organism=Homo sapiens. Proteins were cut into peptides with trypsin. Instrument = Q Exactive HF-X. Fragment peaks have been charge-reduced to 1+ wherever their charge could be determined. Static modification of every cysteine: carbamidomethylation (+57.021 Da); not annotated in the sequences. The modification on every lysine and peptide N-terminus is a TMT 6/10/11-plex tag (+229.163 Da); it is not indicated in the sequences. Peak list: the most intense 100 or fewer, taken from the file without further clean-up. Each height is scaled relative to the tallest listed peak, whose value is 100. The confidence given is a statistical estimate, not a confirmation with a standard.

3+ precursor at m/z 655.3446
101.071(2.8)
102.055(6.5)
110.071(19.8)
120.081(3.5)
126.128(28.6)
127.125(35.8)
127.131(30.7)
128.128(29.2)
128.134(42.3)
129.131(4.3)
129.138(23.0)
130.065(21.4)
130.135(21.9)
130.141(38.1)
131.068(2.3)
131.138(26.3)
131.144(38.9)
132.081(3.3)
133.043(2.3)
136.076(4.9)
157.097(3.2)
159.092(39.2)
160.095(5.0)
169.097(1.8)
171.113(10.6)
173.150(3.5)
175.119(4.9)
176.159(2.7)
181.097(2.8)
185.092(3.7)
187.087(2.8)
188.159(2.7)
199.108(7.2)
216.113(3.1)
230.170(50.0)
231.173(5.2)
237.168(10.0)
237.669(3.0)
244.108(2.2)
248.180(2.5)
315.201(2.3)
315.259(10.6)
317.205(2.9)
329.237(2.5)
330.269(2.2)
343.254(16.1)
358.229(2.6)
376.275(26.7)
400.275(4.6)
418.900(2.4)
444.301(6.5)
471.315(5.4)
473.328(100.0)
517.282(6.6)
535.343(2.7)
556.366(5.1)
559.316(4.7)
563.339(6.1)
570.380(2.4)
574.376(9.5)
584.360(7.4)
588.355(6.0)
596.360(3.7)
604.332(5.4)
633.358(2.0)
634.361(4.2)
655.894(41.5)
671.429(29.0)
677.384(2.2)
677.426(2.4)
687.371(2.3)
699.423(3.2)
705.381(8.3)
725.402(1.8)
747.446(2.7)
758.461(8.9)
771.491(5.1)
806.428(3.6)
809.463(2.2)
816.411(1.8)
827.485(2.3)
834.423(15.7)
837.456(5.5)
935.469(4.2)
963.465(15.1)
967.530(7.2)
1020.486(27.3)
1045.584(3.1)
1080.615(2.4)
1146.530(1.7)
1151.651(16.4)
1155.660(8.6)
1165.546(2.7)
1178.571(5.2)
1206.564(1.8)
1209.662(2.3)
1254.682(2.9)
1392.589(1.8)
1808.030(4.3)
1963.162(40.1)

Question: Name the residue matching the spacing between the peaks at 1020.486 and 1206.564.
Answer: Gap 186.078: tryptophan (W), residue mass 186.079.

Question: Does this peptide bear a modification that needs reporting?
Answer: The answer is no.

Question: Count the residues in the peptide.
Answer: A total of 13 residues.

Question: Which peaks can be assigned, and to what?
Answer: 102.06 imm E, 126.13 reporter ion, 127.13 reporter ion, 127.13 reporter ion, 128.13 reporter ion, 128.13 reporter ion, 129.13 reporter ion, 129.14 reporter ion, 130.14 reporter ion, 130.14 reporter ion, 131.14 reporter ion, 131.14 reporter ion, 133.04 imm C(cam), 157.10 internal SP-CO, 159.09 imm W, 160.10 imm W iso1, 171.11 internal PT-CO, 181.10 internal PT-H2O, 185.09 internal SP, 199.11 internal PT, 216.11 internal GW-CO, 230.17 intact tag, 231.17 intact tag iso1, 237.17 y(2) 2+, 237.67 y(2) 2+ iso1, 244.11 internal GW, 315.26 a(1), 343.25 b(1), 376.28 y(1), 444.30 b(2), 473.33 y(2), 556.37 y(3)-H2O, 574.38 y(3), 604.33 b(3), 671.43 y(4), 677.38 a(4), 687.37 b(4)-H2O, 705.38 b(4), 758.46 y(5), 806.43 a(5), 816.41 b(5)-H2O, 834.42 b(5), 935.47 a(6), 963.47 b(6), 1020.49 b(7), 1178.57 a(8), 1206.56 b(8)

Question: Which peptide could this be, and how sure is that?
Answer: ITCTEEGWSPTPK
Certainty: 99%

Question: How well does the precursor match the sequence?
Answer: m/z calculated: 655.3448. Resulting error: -0.4 ppm.

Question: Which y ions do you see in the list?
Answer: y1, y2, y3, y4 and y5.